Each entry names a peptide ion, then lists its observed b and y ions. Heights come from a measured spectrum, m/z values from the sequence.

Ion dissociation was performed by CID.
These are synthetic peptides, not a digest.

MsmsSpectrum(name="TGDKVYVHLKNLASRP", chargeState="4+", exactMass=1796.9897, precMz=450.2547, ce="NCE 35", mz_array=[159.076,180.106,215.624,251.137,262.492,272.166,272.172,274.103,300.187,329.188,338.519,345.873,359.204,378.896,381.217,382.203,393.235,402.198,419.231,430.241,449.777,450.732,466.273,480.605,501.267,507.274,508.972,518.307,543.325,547.314,561.649,566.321,567.841,571.322,628.343,649.372,657.368,664.330,684.885,698.907,720.404,763.398,785.463,898.547,900.457,1013.541,1035.606], intensity_array=[26,5,18,39,48,49,49,40,5,18,8,329,1000,94,17,49,84,50,79,753,1,2,52,182,64,53,288,513,354,278,113,483,131,215,107,99,158,223,59,69,4,168,36,11,18,19,1], ion=["b2","y3(2+)","y4(2+)","b5(2+)","y7(3+)","y5(2+)","y2","b3","y8(3+)","y6(2+)","b9(3+)","y9(3+)","y3","y10(3+)","b10(3+)","b7(2+)","y7(2+)","b4","b11(3+)","y4","y8(2+)","b8(2+)","y12(3+)","b13(3+)","b5","b9(2+)","y13(3+)","y9(2+)","y5","y14(3+)","b15(3+)","y15(3+)","y10(2+)","b10(2+)","b11(2+)","y11(2+)","y6","b6","b12(2+)","y12(2+)","b13(2+)","b7","y7","y8","b8","b9","y9"])

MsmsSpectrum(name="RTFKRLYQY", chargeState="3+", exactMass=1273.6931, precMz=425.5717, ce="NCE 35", mz_array=[182.081,258.156,310.140,345.214,371.698,401.756,405.224,435.745,473.203,483.288,509.279,533.319,547.317,559.803,586.287,689.421,742.388,870.483,965.568,1017.552], intensity_array=[186,7,10,32,63,44,211,3,11,135,4,71,1000,2,3,1,4,1,1,1], ion=["y1","b2","y2","b5(2+)","y5(2+)","b6(2+)","b3","y6(2+)","y3","b7(2+)","y7(2+)","b4","b8(2+)","y8(2+)","y4","b5","y5","y6","b7","y7"])

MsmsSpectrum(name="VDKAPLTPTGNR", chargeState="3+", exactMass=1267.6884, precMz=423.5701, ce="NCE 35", mz_array=[172.102,173.595,175.119,207.621,215.103,256.147,272.646,289.162,312.689,323.169,343.198,346.183,379.711,411.740,414.235,428.238,447.231,462.263,463.756,490.774,511.287,527.804,544.284,547.796,585.317,624.372,645.331,725.419,758.416,822.472,855.468,926.505], intensity_array=[1,1,3,1,46,7,26,4,28,140,9,139,5,1000,21,4,121,54,8,4,22,81,562,4,55,94,16,583,1,1,1,1], ion=["b3(2+)","y3(2+)","y1","b4(2+)","b2","b5(2+)","y5(2+)","y2","b6(2+)","y6(2+)","b3","y3","y7(2+)","b8(2+)","b4","y8(2+)","y4","b9(2+)","y9(2+)","b10(2+)","b5","y10(2+)","y5","b11(2+)","y11(2+)","b6","y6","b7","y7","b8","y8","y9"])

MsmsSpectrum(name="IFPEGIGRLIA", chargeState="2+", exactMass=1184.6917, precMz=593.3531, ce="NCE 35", mz_array=[203.139,261.160,316.223,321.719,358.213,435.745,463.277,472.324,487.255,492.287,529.346,536.811,544.277,548.829,642.430,657.361,699.451,714.382,828.494,870.483,925.547,983.567,1072.615,1096.651], intensity_array=[9,41,5,1,2,10,1000,13,9,95,45,21,6,320,7,27,28,9,5,16,142,73,1,1], ion=["y2","b2","y3","y6(2+)","b3","b8(2+)","y9(2+)","y4","b4","b9(2+)","y5","y10(2+)","b5","b10(2+)","y6","b6","y7","b7","y8","b8","y9","b9","y10","b10"])

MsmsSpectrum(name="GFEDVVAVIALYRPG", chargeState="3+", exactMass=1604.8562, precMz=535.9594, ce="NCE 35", mz_array=[173.092,205.097,303.174,329.193,334.140,338.692,395.235,449.167,480.287,492.257,529.821,548.235,605.341,636.869,647.304,676.378,701.390,717.393,718.341,765.919,789.462,817.409,888.530,930.493,959.567,1001.530,1114.614,1277.678], intensity_array=[111,43,27,93,25,20,59,141,92,644,27,25,207,7,54,113,53,1000,319,30,15,68,7,54,19,83,20,3], ion=["y2","b2","y5(2+)","y3","b3","y6(2+)","y7(2+)","b4","y9(2+)","y4","y10(2+)","b5","y5","y12(2+)","b6","y6","y13(2+)","b13(2+)","b7","b14(2+)","y7","b8","y8","b9","y9","b10","b11","b12"])

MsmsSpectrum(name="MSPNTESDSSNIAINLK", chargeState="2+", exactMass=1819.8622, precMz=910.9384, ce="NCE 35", mz_array=[260.197,316.133,374.240,430.175,487.324,531.223,558.361,581.309,660.266,671.445,696.354,747.298,753.376,785.488,801.902,845.418,862.325,872.520,949.357,959.552,1036.389,1074.579,1150.432,1161.611,1263.516,1290.654,1334.553,1391.701,1447.637,1505.744,1561.680,1602.797,1674.764], intensity_array=[5,1,75,7,65,11,123,2,42,21,6,10,1,28,1000,52,28,34,13,78,2,66,9,211,75,77,32,36,88,6,14,5,9], ion=["y2","b3","y3","b4","y4","b5","y5","y11(2+)","b6","y6","y13(2+)","b7","y14(2+)","y7","y15(2+)","y16(2+)","b8","y8","b9","y9","b10","y10","b11","y11","b12","y12","b13","y13","b14","y14","b15","y15","b16"])

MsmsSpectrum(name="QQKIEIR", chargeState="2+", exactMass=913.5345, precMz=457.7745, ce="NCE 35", mz_array=[175.119,249.655,257.124,288.203,314.177,329.716,385.219,393.745,417.246,498.303,530.330,627.346,658.425,740.430,786.483], intensity_array=[1000,42,115,354,43,99,323,301,351,99,284,95,242,574,208], ion=["y1","b4(2+)","b2","y2","b5(2+)","y5(2+)","b3","y6(2+)","y3","b4","y4","b5","y5","b6","y6"])

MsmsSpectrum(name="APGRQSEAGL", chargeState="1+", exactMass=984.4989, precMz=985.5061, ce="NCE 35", mz_array=[382.220,476.235,510.278,597.310,604.294,726.353,760.395,797.390,817.416,854.411,914.469], intensity_array=[103,4,49,40,17,504,168,61,1000,198,28], ion=["b4","y5","b5","b6","y6","b7","y7","b8","y8","b9","y9"])

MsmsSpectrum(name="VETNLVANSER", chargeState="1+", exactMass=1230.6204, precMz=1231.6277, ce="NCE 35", mz_array=[391.194,444.209,505.237,557.293,576.274,656.361,675.342,727.398,788.426,841.441,902.469,928.473,1003.517,1057.516,1132.559], intensity_array=[14,5,20,48,33,37,22,20,65,9,48,12,1000,16,9], ion=["y3","b4","y4","b5","y5","b6","y6","b7","y7","b8","y8","b9","y9","b10","y10"])